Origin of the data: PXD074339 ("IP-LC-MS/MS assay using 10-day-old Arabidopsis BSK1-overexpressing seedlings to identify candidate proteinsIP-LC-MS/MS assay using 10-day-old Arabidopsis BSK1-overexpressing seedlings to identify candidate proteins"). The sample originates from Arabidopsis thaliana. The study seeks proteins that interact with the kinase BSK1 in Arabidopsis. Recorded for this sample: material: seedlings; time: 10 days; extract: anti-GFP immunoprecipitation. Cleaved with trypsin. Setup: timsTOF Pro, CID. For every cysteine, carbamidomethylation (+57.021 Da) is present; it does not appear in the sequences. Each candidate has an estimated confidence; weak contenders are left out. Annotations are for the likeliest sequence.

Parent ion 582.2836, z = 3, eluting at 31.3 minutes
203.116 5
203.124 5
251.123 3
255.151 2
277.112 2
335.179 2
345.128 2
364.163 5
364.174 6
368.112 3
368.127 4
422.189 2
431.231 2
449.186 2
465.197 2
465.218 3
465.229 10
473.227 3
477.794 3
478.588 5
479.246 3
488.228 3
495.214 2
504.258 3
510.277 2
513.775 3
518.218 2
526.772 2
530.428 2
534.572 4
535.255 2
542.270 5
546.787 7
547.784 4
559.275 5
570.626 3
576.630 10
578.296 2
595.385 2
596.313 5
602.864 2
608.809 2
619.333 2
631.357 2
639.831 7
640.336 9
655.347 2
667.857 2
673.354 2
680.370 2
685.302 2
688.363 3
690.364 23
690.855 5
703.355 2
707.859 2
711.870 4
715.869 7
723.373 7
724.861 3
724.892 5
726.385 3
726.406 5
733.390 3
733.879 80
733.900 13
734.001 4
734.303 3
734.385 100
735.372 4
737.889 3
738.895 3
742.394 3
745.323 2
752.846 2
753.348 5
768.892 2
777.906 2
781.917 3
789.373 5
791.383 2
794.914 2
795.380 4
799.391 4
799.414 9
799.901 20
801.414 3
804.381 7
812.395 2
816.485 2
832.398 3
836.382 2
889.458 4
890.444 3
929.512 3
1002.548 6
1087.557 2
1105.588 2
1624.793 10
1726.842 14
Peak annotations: none made
Match: no peptide assigned